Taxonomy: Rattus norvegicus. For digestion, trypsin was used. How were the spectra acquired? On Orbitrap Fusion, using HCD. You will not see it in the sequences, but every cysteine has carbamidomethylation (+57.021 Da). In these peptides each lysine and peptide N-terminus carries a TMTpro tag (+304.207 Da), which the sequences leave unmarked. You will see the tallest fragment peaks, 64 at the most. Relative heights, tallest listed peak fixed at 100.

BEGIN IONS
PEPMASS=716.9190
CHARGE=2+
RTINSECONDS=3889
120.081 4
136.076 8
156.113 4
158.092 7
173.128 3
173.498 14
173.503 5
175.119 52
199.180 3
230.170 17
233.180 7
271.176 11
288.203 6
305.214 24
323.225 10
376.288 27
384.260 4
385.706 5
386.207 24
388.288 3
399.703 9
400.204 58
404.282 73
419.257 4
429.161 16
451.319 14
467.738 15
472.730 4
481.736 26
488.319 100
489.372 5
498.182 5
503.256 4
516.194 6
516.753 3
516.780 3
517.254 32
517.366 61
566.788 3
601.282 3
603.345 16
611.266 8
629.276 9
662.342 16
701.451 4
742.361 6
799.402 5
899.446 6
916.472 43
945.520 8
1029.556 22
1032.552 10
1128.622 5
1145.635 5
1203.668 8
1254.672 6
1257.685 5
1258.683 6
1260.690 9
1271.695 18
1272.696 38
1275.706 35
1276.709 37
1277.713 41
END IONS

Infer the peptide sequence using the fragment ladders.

The 2+ precursor ion, m/z 716.9190, has neutral mass 1431.823 Da.

From a start of water plus a proton (19.018), the y ions read from the C-terminal end:
y1 175.119: +156.101 = R
y2 288.203: +113.084 = L/I
y4 488.319: +200.116 = a gap that could be L/I + S, or T + V
y5 603.345: +115.026 = D
y ion 916.472: +313.127 = a gap of unknown composition
y ion 1029.556: +113.084 = L/I
Last y ion to whole peptide (MH+): 403.27 = V with the terminal +304.21

The b ions, taken from the N-terminus, build up from a proton (1.007):
b1 404.282: +403.275 = V with the terminal +304.21
b2 517.366: +113.084 = L/I
b4 701.451: +184.085 = a gap that could be P + S
b6 945.520: +244.069 = a gap that could be D + E, or M(+15.99) + P
b7 1032.552: +87.032 = S
b8 1145.635: +113.083 = L/I
Remainder from the last b ion to MH+ minus water: 269.19 = a gap that could be L/I + R

Between the cleavages of b 701.451 and y 603.345, by the precursor mass: 129.04 = E

Putting the steps together: VL[184.085]EDSLLR. This is not a full sequence. Read L as L or I.

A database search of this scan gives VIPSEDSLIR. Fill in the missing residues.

The gap of 184.085 is PS, calculated 184.085.
Its calculated mass is 1431.826 Da, and the precursor gives 1431.823.

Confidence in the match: almost certain, 99%
Interpreted peaks:
y1-NH3+: 158.09
y1+: 175.12
y2-NH3+: 271.18
y2+: 288.20
tag ion: 305.21
a1+: 376.29
y3-NH3+: 384.26
b1+: 404.28
internal PSED: 429.16
y4+: 488.32
a2+: 489.37
internal PSEDS: 516.19
b2+: 517.37
y5+: 603.35
internal PSEDSL: 629.28
b4+: 701.45
y8-NH3+: 899.45
y8+: 916.47
b6+: 945.52
y9+: 1029.56
b7+: 1032.55
b8+: 1145.64